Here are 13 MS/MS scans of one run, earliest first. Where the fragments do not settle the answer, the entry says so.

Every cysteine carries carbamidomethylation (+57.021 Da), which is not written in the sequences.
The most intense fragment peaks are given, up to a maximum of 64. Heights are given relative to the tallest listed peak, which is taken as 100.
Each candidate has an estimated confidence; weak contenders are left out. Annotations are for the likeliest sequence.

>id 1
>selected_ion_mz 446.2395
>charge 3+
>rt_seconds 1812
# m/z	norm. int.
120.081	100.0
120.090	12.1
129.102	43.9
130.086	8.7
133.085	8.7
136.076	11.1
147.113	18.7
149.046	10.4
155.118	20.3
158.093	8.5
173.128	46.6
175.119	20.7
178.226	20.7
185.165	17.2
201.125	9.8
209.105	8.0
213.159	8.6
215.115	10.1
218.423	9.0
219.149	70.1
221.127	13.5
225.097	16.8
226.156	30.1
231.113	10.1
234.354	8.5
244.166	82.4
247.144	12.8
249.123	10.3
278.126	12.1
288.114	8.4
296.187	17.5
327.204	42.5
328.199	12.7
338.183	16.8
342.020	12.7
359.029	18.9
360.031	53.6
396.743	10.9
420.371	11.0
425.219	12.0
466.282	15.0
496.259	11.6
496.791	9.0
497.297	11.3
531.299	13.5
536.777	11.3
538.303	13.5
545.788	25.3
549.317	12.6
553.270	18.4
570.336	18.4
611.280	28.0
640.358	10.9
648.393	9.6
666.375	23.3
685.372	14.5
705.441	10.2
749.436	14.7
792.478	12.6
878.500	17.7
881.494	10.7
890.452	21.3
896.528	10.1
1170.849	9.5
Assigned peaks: 120.08 [imm F]; 129.10 [y1-H2O+]; 130.09 [y1-NH3+]; 147.11 [y1+]; 219.15 [a2+]; 226.16 [y2-H2O+]; 244.17 [y2+]; 247.14 [b2+]; 327.20 [y3-H3PO4+]; 338.18 [int(SHI)]; 396.74 [y7-H3PO4++]; 466.28 [int(SHIK)]; 536.78 [y9-H2O++]; 545.79 [y9++]; 553.27 [y4+]; 570.34 [y10-H3PO4++]; 705.44 [y6-H3PO4+]; 792.48 [y7-H3PO4+]; 890.45 [y7+]
Interpretation: VFTVSHIKT[Phospho]PK - 98%

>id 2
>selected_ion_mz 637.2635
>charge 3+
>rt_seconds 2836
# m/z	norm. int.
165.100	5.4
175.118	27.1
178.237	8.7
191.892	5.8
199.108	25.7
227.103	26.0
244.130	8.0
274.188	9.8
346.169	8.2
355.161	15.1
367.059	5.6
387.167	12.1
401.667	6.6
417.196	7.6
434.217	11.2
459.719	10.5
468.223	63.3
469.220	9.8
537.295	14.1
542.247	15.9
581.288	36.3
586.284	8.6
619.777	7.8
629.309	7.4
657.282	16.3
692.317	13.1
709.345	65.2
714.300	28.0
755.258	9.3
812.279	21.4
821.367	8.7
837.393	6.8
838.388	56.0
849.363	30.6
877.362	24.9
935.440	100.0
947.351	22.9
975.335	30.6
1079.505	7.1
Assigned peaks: 175.12 [y1+]; 199.11 [int(PE-CO)]; 227.10 [int(PE)]; 274.19 [y2+]; 355.16 [int(PEQ)]; 417.20 [y3-NH3+]; 434.22 [y3+]; 459.72 [y7-NH3++]; 468.22 [y7++]; 542.25 [b5-H3PO4+]; 581.29 [y4+]; 657.28 [b6-H3PO4+]; 692.32 [y5-NH3+]; 709.35 [y5+]; 714.30 [b7-H3PO4+]; 755.26 [b6+]; 812.28 [b7+]; 821.37 [y6-NH3+]; 838.39 [y6+]; 877.36 [b8-H3PO4+]; 935.44 [y7+]; 947.35 [a8+]; 975.34 [b8+]
Interpretation: GQRS[Phospho]MDGYPEQFCVR - 99%

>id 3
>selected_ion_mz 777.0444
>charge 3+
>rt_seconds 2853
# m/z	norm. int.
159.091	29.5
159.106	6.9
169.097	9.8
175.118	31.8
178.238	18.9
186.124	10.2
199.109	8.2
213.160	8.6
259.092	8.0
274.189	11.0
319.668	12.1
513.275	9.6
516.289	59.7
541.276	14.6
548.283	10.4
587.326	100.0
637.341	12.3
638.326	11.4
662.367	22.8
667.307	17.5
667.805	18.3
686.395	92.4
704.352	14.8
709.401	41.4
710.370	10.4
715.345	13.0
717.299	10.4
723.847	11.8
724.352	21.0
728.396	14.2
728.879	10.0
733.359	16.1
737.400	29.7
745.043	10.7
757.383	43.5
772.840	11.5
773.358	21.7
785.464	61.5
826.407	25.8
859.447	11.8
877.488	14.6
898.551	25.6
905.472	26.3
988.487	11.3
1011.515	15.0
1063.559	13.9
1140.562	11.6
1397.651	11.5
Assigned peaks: 175.12 [y1+]; 213.16 [int(LV)]; 259.09 [int(EE)]; 516.29 [y6+]; 587.33 [y7+]; 662.37 [b5+]; 667.31 [b11-H3PO4++]; 667.81 [b11-H3PO4++ iso1]; 686.40 [y8+]; 723.85 [b12-H3PO4++]; 772.84 [b12++]; 785.46 [y9+]; 859.45 [b7-H3PO4+]; 898.55 [y10+]; 988.49 [b8-H3PO4+]
Interpretation: FRETKS[Phospho]QESEELVVAGGGGLR - 70%; alternatively FRETKSQES[Phospho]EELVVAGGGGLR - 10%; alternatively FRET[Phospho]KSQESEELVVAGGGGLR - 5%
Too few site-determining ions to place the modification firmly.

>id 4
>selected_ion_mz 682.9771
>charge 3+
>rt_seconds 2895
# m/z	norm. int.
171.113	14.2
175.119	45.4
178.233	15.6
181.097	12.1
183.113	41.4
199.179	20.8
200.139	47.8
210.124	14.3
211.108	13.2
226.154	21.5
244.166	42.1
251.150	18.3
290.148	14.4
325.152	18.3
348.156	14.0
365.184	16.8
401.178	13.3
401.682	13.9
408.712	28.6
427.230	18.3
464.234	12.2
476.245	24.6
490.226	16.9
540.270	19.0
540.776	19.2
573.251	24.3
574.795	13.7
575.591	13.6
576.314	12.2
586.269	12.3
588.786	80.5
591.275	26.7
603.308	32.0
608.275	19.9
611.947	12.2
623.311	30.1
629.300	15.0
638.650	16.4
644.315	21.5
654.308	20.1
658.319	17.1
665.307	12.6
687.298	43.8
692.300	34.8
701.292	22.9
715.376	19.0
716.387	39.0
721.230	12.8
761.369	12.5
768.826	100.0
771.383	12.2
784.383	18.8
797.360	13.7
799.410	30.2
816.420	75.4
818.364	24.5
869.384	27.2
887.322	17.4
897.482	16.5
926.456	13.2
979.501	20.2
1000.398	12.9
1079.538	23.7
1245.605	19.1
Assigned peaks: 175.12 [y1+]; 200.14 [a2+]; 210.12 [b2-H2O+]; 211.11 [b2-NH3+]; 290.15 [y2+]; 325.15 [b3-NH3+]; 401.18 [y3-H2O+]; 427.23 [y7++]; 490.23 [y4+]; 540.27 [y9++]; 540.78 [y9++ iso1]; 574.80 [y10-H3PO4++]; 603.31 [y5+]; 623.31 [y11-H3PO4++]; 687.30 [b7-NH3+]; 716.39 [y6+]; 1079.54 [y9+]; 1245.61 [y11-H3PO4+]
Interpretation: QVNSTSSPS[Phospho]PEHLLAEDR - 98%

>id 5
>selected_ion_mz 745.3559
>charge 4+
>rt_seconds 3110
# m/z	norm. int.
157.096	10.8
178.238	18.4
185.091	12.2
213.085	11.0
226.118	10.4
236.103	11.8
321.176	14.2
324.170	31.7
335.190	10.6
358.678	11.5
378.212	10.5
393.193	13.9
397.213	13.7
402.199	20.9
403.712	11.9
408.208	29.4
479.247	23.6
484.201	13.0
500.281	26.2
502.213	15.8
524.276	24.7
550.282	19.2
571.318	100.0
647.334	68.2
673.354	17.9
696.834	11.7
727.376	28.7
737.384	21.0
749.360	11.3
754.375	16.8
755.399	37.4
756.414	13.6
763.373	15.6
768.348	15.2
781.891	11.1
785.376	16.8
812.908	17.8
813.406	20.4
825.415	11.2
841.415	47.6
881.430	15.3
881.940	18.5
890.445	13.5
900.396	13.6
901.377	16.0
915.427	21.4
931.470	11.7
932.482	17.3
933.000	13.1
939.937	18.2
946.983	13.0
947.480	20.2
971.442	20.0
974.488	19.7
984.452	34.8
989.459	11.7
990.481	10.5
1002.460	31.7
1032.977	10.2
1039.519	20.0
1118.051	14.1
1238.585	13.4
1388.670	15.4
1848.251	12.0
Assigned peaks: 157.10 [int(VG)]; 185.09 [int(PS)]; 321.18 [y3+]; 324.17 [y7++]; 358.68 [y8-H3PO4++]; 402.20 [y9-H3PO4++]; 408.21 [y4+]; 479.25 [y5+]; 500.28 [b4+]; 550.28 [y6+]; 571.32 [b5+]; 647.33 [y7+]; 737.38 [b7-H2O+]; 754.38 [b14-H2O++]; 755.40 [b7+]; 763.37 [b14++]; 812.91 [b15++]; 813.41 [b15++ iso1]; 841.42 [b16++]; 881.43 [b17-NH3++]; 881.94 [b17-NH3++ iso1]; 890.45 [y19-H3PO4++]; 901.38 [y9+]; 915.43 [b8+]; 984.45 [b9-H2O+]; 989.46 [y11-H3PO4+]; 1002.46 [b9+]; 1039.52 [b20++]; 1388.67 [b13+]
Interpretation: RLTEAPSCSVSISHVGPIADSS[Phospho]PAASSSK - 90%; alternatively RLTEAPSCSVSISHVGPIADS[Phospho]SPAASSSK - 5%
Too few site-determining ions to place the modification firmly.

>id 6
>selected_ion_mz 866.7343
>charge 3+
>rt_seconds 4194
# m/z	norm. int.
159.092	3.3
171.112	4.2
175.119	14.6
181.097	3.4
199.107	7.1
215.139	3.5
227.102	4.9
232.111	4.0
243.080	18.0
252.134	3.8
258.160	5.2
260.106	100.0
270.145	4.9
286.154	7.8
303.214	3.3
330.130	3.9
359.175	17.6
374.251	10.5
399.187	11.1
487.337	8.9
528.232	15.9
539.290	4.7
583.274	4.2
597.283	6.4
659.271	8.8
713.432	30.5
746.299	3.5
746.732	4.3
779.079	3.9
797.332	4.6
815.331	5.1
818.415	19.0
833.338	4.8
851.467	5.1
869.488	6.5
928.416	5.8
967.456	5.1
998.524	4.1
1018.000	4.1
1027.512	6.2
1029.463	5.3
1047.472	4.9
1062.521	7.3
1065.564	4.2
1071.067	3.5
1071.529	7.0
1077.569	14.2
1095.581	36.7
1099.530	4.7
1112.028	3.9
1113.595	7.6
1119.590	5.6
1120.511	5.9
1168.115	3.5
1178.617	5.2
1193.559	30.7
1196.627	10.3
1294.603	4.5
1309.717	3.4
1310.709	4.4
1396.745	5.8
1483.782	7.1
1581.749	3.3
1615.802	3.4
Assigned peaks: 171.11 [int(PT-CO)]; 175.12 [y1+]; 181.10 [int(PT-H2O)]; 199.11 [int(PT)]; 215.14 [int(LT)]; 227.10 [int(PE)]; 232.11 [a2+]; 243.08 [b2-NH3+]; 252.13 [int(PTA-H2O)]; 260.11 [b2+]; 270.15 [int(PTA)]; 303.21 [y2+]; 330.13 [int(AEE)]; 359.18 [b3+]; 374.25 [y3+]; 399.19 [int(PTAE)]; 487.34 [y4+]; 528.23 [int(PTAEE)]; 597.28 [y10++]; 659.27 [int(PTAEEM)]; 713.43 [y6+]; 869.49 [y8-H3PO4+]; 967.46 [y8+]; 998.52 [y9-H3PO4+]; 1071.53 [y20-H3PO4++]; 1095.58 [y10-H3PO4+]; 1120.51 [y20++]; 1193.56 [y10+]; 1196.63 [y11-H3PO4+]; 1294.60 [y11+]; 1309.72 [y12-H3PO4+]; 1310.71 [y12-H3PO4+ iso1]; 1396.75 [y13-H3PO4+]; 1483.78 [y14-H3PO4+]; 1581.75 [y14+]
Interpretation: MQVPTAEEMSSLTPESS[Phospho]PELAKR - 80%; alternatively MQVPTAEEMSSLTPES[Phospho]SPELAKR - 15%
Too few site-determining ions to place the modification firmly.

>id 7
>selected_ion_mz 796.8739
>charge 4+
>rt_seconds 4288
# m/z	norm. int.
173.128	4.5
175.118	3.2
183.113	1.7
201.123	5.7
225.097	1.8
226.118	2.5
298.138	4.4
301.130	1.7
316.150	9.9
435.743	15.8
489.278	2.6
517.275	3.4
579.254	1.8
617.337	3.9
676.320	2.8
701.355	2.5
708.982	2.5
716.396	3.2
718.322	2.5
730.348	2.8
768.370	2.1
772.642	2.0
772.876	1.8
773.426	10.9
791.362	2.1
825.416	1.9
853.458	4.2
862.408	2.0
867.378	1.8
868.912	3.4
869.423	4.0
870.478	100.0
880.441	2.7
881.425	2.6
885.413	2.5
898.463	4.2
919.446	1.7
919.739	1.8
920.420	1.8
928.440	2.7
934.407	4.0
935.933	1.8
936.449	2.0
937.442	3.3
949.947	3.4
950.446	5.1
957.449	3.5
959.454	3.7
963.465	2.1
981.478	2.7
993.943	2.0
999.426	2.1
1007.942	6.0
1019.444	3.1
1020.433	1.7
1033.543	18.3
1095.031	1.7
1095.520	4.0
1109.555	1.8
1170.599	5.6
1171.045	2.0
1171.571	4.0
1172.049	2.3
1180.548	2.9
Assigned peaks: 173.13 [a2+]; 175.12 [y1+]; 183.11 [b2-H2O+]; 201.12 [b2+]; 225.10 [int(SH)]; 298.14 [b3-H2O+]; 301.13 [int(HY)]; 316.15 [b3+]; 435.74 [y8++]; 489.28 [y4+]; 517.28 [y9++]; 617.34 [y5+]; 716.40 [y6+]; 730.35 [y19+++]; 773.43 [y7+]; 825.42 [y14++]; 853.46 [y8-NH3+]; 862.41 [y22+++]; 870.48 [y8+]; 885.41 [b17-H3PO4++]; 898.46 [b9-H3PO4+]; 934.41 [b17++]; 999.43 [b18-NH3++]; 1007.94 [b18++]; 1033.54 [y9+]; 1095.03 [y19++]; 1170.60 [y10+]
Interpretation: ISDLGNKTS[Phospho]PMSHSFANFHYPGVQNLSR - 75%; alternatively ISDLGNKT[Phospho]SPMSHSFANFHYPGVQNLSR - 10%; alternatively ISDLGNKTSPMSHS[Phospho]FANFHYPGVQNLSR - 5%
Too few site-determining ions to place the modification firmly.

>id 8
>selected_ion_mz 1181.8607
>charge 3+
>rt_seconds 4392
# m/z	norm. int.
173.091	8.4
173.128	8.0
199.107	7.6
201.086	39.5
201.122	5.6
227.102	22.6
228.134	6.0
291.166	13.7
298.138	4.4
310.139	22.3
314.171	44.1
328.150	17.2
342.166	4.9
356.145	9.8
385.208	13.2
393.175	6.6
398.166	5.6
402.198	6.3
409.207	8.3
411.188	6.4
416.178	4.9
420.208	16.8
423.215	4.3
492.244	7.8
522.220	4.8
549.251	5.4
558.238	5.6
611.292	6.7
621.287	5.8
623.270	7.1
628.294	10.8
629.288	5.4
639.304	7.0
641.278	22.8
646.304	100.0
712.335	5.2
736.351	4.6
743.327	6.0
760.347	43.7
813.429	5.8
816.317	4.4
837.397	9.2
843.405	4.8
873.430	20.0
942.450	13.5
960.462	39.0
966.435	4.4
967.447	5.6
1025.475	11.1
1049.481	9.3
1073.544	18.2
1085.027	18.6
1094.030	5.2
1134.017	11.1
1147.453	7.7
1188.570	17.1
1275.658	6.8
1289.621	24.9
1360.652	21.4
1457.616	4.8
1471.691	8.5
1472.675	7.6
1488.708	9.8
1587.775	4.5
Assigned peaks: 173.09 [a2+]; 173.13 [int(TV-CO)]; 199.11 [int(PE-CO)]; 201.09 [b2+]; 201.12 [int(TV)]; 227.10 [int(PE)]; 228.13 [int(VQ)]; 291.17 [y3+]; 298.14 [int(APE)]; 310.14 [int(PET-H2O)]; 314.17 [b3+]; 328.15 [int(PET)]; 356.15 [int(PEE)]; 385.21 [b4+]; 402.20 [y4-H2O+]; 416.18 [int(QATD)]; 420.21 [y4+]; 549.25 [y5+]; 558.24 [int(PETTE)]; 628.29 [y6-H2O+]; 646.30 [y6+]; 736.35 [y14-NH3++]; 743.33 [y7-NH3+]; 760.35 [y7+]; 873.43 [y8+]; 960.46 [y9+]; 1025.48 [b10-H3PO4+]; 1073.54 [y10+]; 1188.57 [y11+]; 1289.62 [y12+]; 1360.65 [y13+]; 1471.69 [y14-NH3+]; 1488.71 [y14+]; 1587.78 [y15+]
Interpretation: AELAPETTET[Phospho]PVET[Phospho]PETVQATDLSLNPEEGSK - 50%; alternatively AELAPETT[Phospho]ETPVET[Phospho]PETVQATDLSLNPEEGSK - 20%; alternatively AELAPET[Phospho]TETPVET[Phospho]PETVQATDLSLNPEEGSK - 15%
Too few site-determining ions to place the modification firmly.

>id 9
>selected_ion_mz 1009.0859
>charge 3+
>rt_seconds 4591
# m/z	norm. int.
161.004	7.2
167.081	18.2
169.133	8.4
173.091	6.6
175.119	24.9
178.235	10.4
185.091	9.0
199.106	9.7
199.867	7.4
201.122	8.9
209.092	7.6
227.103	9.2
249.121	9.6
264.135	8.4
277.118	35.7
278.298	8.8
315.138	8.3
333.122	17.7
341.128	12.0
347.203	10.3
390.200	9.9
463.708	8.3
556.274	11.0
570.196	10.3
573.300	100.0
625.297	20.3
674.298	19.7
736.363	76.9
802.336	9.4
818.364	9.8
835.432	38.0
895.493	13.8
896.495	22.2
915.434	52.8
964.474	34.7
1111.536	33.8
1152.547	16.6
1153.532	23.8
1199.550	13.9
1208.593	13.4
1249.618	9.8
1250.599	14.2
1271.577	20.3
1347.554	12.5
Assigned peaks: 173.09 [b2+]; 175.12 [y1+]; 199.11 [int(PT)]; 209.09 [int(PE-H2O)]; 227.10 [int(PE)]; 249.12 [int(FE-CO)]; 277.12 [int(FE)]; 333.12 [b3+]; 347.20 [y3+]; 556.27 [y9++]; 573.30 [y5+]; 736.36 [y6+]; 835.43 [y7+]; 964.47 [y8+]; 1111.54 [y9+]; 1271.58 [y10+]
Interpretation: TACPTITNDPDCQS[Phospho]LCFEVYPETAR - 50%; alternatively TACPT[Phospho]ITNDPDCQSLCFEVYPETAR - 25%; alternatively TACPTIT[Phospho]NDPDCQSLCFEVYPETAR - 15%
Too few site-determining ions to place the modification firmly.

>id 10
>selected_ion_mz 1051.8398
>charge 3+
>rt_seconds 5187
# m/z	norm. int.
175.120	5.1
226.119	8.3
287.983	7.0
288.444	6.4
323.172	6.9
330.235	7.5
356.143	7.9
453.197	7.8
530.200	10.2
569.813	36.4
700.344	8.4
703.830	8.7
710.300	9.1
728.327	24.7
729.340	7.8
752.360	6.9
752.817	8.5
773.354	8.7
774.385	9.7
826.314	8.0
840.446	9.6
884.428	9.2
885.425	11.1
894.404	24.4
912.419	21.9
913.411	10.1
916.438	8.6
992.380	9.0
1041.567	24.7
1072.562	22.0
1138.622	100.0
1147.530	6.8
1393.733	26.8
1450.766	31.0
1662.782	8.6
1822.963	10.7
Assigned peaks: 175.12 [y1+]; 226.12 [int(PQ)]; 323.17 [int(PPQ)]; 356.14 [int(PEE)]; 453.20 [int(PPEE)]; 569.81 [y9++]; 728.33 [b8-H3PO4+]; 752.36 [int(PPEEIW)]; 826.31 [b8+]; 912.42 [b10-H3PO4+]; 992.38 [b10-H2O+]; 1041.57 [y8+]; 1072.56 [y21++]; 1138.62 [y9+]; 1393.73 [y12+]; 1450.77 [y13+]; 1662.78 [b19-H3PO4+]
Interpretation: AGS[Phospho]RTGSEPSPPQGGGSLGPSAPPEEIWVLR - 25%; alternatively AGSRTGS[Phospho]EPSPPQGGGSLGPSAPPEEIWVLR - 20%; alternatively AGSRT[Phospho]GSEPSPPQGGGSLGPSAPPEEIWVLR - 15%
Too few site-determining ions to place the modification firmly.

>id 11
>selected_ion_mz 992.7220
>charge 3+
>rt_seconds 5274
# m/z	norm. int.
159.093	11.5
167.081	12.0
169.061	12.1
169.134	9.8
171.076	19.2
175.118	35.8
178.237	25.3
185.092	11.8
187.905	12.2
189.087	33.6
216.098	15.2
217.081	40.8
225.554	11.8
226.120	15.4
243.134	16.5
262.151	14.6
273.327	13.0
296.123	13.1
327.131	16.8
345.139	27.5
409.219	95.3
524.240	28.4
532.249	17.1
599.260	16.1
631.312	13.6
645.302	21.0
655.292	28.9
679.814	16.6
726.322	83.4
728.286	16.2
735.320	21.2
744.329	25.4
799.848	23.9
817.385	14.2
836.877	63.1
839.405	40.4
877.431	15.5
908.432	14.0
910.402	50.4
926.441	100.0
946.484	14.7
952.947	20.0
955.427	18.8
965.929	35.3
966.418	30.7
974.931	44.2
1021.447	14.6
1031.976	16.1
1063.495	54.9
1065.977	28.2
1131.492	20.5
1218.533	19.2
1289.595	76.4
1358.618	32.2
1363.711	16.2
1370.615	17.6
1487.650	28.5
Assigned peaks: 175.12 [y1+]; 189.09 [a2+]; 216.10 [int(QS)]; 217.08 [b2+]; 243.13 [int(IE)]; 262.15 [y2+]; 327.13 [b3-H2O+]; 345.14 [b3+]; 409.22 [y3+]; 524.24 [y4+]; 532.25 [y9++]; 645.30 [y11++]; 655.29 [y5+]; 679.81 [y12-H3PO4++]; 726.32 [y6+]; 744.33 [y13-H3PO4++]; 836.88 [y15-H3PO4++]; 839.41 [y7+]; 908.43 [y8-H2O+]; 910.40 [y16-H3PO4++]; 926.44 [y8+]; 974.93 [y17-H3PO4++]; 1063.50 [y9+]; 1289.60 [y11+]; 1358.62 [y12-H3PO4+]; 1487.65 [y13-H3PO4+]
Interpretation: SEQSS[Phospho]MSIEFGQES[Phospho]PEHSLAMDFSR - 40%; alternatively SEQSSMS[Phospho]IEFGQES[Phospho]PEHSLAMDFSR - 30%; alternatively SEQS[Phospho]SMSIEFGQES[Phospho]PEHSLAMDFSR - 25%
Too few site-determining ions to place the modification firmly.

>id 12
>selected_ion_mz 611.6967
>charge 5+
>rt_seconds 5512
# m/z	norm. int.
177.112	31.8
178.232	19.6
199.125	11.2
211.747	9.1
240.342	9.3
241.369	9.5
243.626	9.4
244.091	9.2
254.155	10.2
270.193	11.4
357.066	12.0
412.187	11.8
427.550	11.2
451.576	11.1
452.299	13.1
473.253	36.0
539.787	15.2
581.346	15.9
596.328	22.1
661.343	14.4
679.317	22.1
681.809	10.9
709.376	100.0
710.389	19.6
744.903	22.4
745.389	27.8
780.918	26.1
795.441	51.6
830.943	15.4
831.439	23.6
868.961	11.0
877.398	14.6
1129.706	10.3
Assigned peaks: 270.19 [b2+]; 452.30 [b4-H3PO4+]; 473.25 [y12+++]; 539.79 [y9++]; 581.35 [b5-H3PO4+]; 596.33 [y10++]; 661.34 [y5-NH3+]; 679.32 [b5+]; 709.38 [y12++]; 744.90 [y13++]; 830.94 [y15++]; 831.44 [y15++ iso1]
Interpretation: RLS[Phospho]LESEGANEGATAAPELSALEEAFRR - 90%

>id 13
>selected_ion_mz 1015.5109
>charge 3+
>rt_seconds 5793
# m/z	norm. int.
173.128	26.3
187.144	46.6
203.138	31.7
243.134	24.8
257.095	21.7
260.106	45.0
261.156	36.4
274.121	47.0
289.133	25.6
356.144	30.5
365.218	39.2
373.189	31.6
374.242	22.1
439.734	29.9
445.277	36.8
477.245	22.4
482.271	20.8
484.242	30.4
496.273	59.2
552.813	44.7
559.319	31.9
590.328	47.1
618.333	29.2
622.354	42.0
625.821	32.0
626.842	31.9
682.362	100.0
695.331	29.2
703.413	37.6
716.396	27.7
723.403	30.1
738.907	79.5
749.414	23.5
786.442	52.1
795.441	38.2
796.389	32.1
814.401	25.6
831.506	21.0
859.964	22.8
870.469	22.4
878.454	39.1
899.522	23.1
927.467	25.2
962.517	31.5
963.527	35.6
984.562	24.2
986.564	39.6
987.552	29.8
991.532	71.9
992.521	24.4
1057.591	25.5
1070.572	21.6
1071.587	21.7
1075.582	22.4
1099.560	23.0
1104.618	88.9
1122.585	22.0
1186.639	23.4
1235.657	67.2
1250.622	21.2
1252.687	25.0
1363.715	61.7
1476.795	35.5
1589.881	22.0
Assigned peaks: 203.14 [y2+]; 243.13 [int(EL)]; 260.11 [int(MQ)]; 274.12 [b2+]; 289.13 [int(CK)]; 356.14 [int(PEE)]; 373.19 [int(IMQ)]; 439.73 [b7++]; 477.25 [int(PLHE)]; 496.27 [b8++]; 552.81 [b9++]; 590.33 [int(PLHEL)]; 618.33 [b10++]; 682.36 [b11++]; 703.41 [int(PLHELI)]; 738.91 [b12++]; 749.41 [b6+]; 786.44 [b13-H2O++]; 795.44 [b13++]; 859.96 [b14++]; 878.45 [b7+]; 991.53 [b8+]; 1099.56 [y10-H3PO4+]; 1104.62 [b9+]; 1235.66 [b10+]; 1363.72 [b11+]; 1476.80 [b12+]; 1589.88 [b13+]
Interpretation: ICKPLHELIMQLLEET[Phospho]PEEKQTTIA - 75%; alternatively ICKPLHELIMQLLEETPEEKQT[Phospho]TIA - 15%; alternatively ICKPLHELIMQLLEETPEEKQTT[Phospho]IA - 10%
Too few site-determining ions to place the modification firmly.
Looks chimeric with: TVPPAVTGVTFLSGGQSEEEASINLNAINK, 3+, precursor 1015.19. Ions: 261.16 [y2+]; 445.28 [y4+]; 559.32 [y5+]; 723.40 [b8+]; 899.52 [y8+]; 986.56 [y9+]; 1057.59 [y10+]; 1186.64 [y11+]

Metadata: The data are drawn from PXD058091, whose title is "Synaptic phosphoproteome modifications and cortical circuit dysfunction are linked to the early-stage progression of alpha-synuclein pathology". Sample origin: Mus musculus. Experimental condition: strain: C57; material: sensorimotor cortex homogenate; treatment: alpha-synuclein preformed fibrils; time: 3 months post-injection; extract: phosphopeptide enrichment (PolyMAC). Digestion enzyme: trypsin. Spectra were acquired by HCD fragmentation; the instrument was Orbitrap Fusion Lumos.